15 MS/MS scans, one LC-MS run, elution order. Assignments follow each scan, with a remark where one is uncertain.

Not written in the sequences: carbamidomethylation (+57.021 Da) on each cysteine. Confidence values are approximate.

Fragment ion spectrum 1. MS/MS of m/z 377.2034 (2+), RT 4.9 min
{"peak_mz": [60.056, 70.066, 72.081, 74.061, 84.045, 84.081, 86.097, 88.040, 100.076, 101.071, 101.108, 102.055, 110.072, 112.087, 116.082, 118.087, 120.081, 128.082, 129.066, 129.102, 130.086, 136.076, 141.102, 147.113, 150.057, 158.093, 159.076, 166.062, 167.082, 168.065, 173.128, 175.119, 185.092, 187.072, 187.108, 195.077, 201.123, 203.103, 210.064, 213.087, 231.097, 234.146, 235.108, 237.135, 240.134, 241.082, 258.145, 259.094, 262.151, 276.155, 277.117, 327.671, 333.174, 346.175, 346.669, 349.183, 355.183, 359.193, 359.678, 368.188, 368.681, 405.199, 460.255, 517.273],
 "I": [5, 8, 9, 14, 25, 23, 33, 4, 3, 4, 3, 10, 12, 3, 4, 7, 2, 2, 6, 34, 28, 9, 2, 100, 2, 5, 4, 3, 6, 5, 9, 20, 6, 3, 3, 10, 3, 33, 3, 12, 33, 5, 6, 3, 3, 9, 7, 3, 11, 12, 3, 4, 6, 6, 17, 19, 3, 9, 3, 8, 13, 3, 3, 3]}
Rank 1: unidentified

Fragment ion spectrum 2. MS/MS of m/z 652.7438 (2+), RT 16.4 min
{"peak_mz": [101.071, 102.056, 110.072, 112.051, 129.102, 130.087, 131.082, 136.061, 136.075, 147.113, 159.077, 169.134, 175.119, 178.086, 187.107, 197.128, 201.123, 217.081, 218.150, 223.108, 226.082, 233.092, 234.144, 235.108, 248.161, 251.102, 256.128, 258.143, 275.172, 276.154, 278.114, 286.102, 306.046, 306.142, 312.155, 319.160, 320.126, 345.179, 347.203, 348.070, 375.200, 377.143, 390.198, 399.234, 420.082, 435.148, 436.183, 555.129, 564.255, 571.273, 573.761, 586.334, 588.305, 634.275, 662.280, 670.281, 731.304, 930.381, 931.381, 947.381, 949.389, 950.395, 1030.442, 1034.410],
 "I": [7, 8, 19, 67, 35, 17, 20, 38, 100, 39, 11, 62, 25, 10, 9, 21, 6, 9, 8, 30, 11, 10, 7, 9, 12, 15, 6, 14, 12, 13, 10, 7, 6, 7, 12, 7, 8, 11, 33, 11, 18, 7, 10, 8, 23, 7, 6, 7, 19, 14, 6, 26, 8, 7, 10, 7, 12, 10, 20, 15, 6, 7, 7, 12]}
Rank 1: no peptide assigned

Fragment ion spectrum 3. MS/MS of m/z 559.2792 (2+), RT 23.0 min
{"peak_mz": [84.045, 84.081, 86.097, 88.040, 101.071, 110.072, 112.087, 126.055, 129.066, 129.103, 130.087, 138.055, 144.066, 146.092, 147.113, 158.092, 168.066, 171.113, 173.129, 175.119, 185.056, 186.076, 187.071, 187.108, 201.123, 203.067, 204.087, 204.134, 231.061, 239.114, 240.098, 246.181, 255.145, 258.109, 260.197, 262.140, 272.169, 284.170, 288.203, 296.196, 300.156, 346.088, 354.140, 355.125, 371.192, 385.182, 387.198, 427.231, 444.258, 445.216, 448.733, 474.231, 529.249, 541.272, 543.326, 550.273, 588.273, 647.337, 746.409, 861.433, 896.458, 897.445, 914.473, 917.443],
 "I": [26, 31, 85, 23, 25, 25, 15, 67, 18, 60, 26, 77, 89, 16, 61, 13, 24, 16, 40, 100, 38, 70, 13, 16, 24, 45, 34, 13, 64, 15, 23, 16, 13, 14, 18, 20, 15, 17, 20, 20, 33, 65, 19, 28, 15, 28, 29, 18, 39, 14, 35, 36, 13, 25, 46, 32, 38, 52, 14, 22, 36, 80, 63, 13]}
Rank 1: unassigned

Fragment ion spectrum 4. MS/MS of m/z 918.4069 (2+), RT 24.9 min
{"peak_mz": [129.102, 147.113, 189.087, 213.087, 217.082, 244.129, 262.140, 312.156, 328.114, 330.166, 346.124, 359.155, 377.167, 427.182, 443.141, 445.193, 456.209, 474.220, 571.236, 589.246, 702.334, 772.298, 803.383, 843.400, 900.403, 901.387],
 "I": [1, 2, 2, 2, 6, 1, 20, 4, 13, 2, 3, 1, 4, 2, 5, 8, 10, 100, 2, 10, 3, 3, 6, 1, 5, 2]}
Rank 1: not identified

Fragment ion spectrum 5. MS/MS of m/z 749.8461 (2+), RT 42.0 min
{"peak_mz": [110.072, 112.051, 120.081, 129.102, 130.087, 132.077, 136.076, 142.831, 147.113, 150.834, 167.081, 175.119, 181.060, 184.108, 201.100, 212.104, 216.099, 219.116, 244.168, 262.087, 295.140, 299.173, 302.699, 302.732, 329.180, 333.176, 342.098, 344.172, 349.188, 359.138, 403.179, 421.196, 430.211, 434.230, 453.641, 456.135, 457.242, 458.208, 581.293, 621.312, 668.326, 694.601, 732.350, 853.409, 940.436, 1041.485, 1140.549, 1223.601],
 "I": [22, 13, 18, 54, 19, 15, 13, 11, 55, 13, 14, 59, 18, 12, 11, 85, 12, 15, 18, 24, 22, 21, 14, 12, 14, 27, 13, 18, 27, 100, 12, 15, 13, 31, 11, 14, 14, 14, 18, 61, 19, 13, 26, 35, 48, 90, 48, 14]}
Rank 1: no confident match

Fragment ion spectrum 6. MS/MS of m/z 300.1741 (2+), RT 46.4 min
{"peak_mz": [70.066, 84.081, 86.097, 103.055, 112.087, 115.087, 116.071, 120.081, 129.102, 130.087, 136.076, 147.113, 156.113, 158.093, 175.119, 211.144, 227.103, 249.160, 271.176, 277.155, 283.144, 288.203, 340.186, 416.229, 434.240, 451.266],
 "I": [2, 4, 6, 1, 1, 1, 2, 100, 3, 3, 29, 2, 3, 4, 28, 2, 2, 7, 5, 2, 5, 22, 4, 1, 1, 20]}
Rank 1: unassigned

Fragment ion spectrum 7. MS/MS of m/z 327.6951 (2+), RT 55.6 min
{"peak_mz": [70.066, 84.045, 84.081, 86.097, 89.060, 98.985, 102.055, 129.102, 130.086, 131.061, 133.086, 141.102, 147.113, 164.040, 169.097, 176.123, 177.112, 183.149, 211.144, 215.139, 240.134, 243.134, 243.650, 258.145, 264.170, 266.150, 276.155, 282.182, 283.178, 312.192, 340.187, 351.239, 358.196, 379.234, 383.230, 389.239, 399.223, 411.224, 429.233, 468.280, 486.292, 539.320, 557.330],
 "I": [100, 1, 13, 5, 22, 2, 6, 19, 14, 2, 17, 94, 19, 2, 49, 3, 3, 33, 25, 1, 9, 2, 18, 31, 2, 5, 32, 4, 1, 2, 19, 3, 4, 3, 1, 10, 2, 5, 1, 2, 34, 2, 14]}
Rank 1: none found

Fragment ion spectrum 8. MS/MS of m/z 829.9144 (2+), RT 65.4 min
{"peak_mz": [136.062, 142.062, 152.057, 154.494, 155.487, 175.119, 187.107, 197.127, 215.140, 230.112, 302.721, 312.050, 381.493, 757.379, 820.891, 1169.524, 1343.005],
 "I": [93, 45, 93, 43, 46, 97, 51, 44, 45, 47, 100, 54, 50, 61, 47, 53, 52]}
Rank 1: no peptide assigned

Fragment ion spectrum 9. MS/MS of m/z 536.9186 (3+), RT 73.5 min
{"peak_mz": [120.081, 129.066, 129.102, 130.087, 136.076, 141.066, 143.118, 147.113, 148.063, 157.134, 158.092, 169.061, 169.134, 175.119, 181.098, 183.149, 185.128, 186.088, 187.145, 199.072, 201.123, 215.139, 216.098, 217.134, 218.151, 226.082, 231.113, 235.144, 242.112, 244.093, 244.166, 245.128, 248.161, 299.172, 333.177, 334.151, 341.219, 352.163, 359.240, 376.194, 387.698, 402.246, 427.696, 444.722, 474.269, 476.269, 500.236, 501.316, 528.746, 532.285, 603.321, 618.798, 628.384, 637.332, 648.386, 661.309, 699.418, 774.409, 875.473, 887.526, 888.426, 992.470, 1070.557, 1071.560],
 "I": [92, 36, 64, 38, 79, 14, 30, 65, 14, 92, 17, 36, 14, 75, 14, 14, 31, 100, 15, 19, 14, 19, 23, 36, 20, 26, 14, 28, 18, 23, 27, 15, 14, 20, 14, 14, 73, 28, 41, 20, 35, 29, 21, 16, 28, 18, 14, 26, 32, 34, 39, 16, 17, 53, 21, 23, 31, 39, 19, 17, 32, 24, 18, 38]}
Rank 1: NEQPFSEYHDLTK as its M+1 isotope
Match confidence: 90%
Modifications: none | Molecular formula: C71H102N18O25 | Intensity explained: 24% | Residues whose order the peaks leave open: N1-E2, P4-F5, S6-H9, D10-L11
Peak annotations: 120.08 F immonium, 129.10 y1-H2O+, 130.09 y1-NH3+, 136.08 Y immonium, 147.11 y1+, 216.10 a2+, 226.08 b2-H2O+, 244.09 b2+, 248.16 y2+, 476.27 y4+, 618.80 y10++, 992.47 y8+

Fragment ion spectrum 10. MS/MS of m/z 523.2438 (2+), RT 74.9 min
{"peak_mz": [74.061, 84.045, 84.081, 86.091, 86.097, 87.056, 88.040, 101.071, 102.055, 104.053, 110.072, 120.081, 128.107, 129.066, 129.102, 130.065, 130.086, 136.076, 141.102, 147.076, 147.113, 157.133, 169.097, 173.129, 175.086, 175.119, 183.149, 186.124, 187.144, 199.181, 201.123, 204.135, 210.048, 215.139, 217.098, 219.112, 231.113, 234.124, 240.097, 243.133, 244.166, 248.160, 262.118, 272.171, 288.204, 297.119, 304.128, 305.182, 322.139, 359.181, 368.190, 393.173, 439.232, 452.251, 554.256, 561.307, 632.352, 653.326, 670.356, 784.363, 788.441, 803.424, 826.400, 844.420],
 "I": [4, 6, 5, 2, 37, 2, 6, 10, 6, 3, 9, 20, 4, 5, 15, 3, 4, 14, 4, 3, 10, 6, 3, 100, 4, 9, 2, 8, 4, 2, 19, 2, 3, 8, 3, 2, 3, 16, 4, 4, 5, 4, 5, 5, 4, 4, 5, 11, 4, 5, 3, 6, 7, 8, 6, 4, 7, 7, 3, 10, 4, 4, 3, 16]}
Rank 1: NFMVDTYR
Match confidence: 75%
Close rivals: another sequence or form, 25%
Peak annotations: 74.06 T immonium, 87.06 a1+, 88.04 D immonium, 104.05 M immonium, 120.08 F immonium, 136.08 Y immonium, 175.12 y1+, 234.12 a2+, 262.12 b2+, 439.23 y3+, 554.26 y4+, 653.33 y5+, 784.36 y6+

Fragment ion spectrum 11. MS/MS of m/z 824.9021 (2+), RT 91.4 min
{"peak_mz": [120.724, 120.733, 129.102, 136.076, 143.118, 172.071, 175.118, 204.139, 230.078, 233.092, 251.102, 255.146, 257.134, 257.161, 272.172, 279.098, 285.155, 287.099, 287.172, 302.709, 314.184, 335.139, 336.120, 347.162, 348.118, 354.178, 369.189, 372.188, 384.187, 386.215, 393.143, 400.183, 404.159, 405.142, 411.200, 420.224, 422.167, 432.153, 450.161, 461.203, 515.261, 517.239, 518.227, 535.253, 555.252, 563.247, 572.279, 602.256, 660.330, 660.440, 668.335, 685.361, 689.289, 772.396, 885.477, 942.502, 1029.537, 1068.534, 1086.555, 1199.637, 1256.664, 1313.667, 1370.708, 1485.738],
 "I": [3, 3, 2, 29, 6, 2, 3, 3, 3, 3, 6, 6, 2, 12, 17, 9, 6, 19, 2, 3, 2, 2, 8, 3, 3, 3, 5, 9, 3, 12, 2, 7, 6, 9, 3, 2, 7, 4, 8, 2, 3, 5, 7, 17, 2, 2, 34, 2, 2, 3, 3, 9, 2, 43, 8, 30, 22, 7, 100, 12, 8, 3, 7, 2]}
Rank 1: no peptide assigned

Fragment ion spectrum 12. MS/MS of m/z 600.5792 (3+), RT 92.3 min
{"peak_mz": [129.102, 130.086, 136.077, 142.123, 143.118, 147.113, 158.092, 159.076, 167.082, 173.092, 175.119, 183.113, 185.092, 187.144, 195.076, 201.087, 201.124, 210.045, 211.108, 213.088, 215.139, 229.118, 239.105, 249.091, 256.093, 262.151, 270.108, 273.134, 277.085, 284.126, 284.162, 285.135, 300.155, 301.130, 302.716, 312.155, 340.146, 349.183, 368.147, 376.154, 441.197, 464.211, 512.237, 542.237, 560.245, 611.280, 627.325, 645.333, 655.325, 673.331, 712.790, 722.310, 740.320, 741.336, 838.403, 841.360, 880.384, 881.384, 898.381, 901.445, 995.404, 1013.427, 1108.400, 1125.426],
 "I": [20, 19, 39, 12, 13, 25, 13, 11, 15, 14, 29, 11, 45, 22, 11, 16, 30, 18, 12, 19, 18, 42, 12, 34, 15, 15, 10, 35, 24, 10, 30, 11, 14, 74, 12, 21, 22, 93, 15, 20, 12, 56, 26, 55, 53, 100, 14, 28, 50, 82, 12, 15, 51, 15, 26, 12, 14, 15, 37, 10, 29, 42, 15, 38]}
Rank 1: none found

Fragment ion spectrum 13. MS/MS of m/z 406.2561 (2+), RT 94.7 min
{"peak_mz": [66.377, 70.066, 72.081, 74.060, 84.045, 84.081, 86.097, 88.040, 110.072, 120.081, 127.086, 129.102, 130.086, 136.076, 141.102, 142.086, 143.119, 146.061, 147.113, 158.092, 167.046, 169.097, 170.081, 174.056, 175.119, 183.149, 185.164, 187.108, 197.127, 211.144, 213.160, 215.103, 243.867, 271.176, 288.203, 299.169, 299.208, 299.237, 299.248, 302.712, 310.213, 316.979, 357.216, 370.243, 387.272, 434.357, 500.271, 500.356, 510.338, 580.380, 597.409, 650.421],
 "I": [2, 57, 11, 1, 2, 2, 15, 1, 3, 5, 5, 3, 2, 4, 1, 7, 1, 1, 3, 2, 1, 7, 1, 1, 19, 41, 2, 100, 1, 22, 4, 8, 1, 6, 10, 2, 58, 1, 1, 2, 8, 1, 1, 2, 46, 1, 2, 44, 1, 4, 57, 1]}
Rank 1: DVPLVLR
Match confidence: 90%
Modifications: none | Molecular formula: C37H66N10O10 | Precursor error: +1.6 ppm | Intensity explained: 88% | Residues whose order the peaks leave open: D1-V2
Peak annotations: 70.07 P immonium, 72.08 V immonium, 86.10 L/I immonium, 88.04 a1+, 158.09 y1-NH3+, 175.12 y1+, 183.15 int(PL-CO), 185.16 int(LV-CO), 187.11 a2+, 197.13 int(VP), 211.14 int(PL), 213.16 int(LV), 215.10 b2+, 271.18 y2-NH3+, 288.20 y2+, 299.21 y5++, 310.21 int(VPL), 370.24 y3-NH3+, 387.27 y3+, 500.36 y4+, 580.38 y5-NH3+, 597.41 y5+

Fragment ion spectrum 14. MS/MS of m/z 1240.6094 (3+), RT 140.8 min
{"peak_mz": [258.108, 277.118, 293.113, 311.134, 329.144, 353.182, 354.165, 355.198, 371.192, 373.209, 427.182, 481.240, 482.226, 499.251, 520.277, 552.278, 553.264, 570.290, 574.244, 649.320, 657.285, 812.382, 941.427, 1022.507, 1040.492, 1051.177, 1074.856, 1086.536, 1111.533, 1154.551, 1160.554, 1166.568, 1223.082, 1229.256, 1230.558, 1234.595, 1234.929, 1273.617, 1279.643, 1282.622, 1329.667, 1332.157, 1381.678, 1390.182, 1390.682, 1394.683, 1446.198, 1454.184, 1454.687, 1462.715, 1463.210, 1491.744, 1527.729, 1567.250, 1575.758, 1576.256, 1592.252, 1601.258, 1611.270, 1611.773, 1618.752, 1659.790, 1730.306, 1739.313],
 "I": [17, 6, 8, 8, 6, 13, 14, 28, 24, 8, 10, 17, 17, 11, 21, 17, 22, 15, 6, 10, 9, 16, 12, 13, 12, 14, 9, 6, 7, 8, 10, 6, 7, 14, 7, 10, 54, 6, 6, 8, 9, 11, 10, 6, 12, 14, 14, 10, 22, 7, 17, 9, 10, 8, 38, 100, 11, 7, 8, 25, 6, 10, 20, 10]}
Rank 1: QIEQAPEHETLLEASRLDQYQTVVEYEFEPK
Match confidence: 90%
Modifications: none | Molecular formula: C165H251N41O57 | Precursor error: +1.6 ppm | Intensity explained: 78% | Residues whose order the peaks leave open: Q1-E3, P6-E7, H8-E9, T10-S15, R16-D18, Q19-V23, E29-K31
Peak annotations: 258.11 int(EQ), 277.12 int(EF), 293.11 int(EY), 311.13 int(EQA-H2O), 329.14 int(EQA), 353.18 b3-H2O+, 354.17 b3-NH3+, 355.20 y3-H2O+, 371.19 b3+, 373.21 y3+, 481.24 b4-H2O+, 482.23 b4-NH3+, 499.25 b4+, 520.28 y4+, 552.28 b5-H2O+, 553.26 b5-NH3+, 570.29 b5+, 649.32 y5+, 812.38 y6+, 941.43 y7+, 1022.51 y16++, 1040.49 y8+, 1086.54 b19-NH3++, 1234.60 parent-H2O+++, 1234.93 parent-NH3+++, 1282.62 b22-NH3++, 1329.67 y22++, 1332.16 b23-NH3++, 1381.68 b24-NH3++, 1390.18 b24++, 1390.68 b24++ 13C, 1446.20 b25-NH3++, 1462.72 y24++, 1463.21 y24++ 13C, 1527.73 b26-NH3++, 1567.25 y26-NH3++, 1575.76 y26++, 1576.26 y26++ 13C, 1592.25 b27-NH3++, 1611.27 y27++, 1611.77 y27++ 13C, 1659.79 y13+, 1730.31 b29-NH3++

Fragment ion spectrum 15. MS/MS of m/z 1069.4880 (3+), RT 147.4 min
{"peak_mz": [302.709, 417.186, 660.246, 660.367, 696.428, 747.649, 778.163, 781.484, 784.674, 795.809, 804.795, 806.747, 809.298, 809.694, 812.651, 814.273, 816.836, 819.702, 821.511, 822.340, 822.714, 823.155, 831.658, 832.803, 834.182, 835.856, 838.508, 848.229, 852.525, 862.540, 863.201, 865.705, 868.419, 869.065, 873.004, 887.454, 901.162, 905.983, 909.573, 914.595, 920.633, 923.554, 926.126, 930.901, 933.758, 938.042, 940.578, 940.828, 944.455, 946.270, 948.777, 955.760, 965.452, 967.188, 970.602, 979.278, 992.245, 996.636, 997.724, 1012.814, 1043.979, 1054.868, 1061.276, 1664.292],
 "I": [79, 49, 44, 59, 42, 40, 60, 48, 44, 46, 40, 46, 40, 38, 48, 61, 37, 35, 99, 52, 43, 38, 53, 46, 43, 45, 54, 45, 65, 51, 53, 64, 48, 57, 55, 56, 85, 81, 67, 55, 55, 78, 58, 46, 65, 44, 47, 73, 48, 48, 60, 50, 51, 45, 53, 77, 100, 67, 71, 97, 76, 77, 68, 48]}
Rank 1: unknown

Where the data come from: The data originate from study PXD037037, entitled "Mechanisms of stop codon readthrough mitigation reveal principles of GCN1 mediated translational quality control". Species listed for the study: Caenorhabditis elegans and Homo sapiens. The proteins underwent trypsin digestion. Recorded with HCD fragmentation (instrument: Q Exactive HF).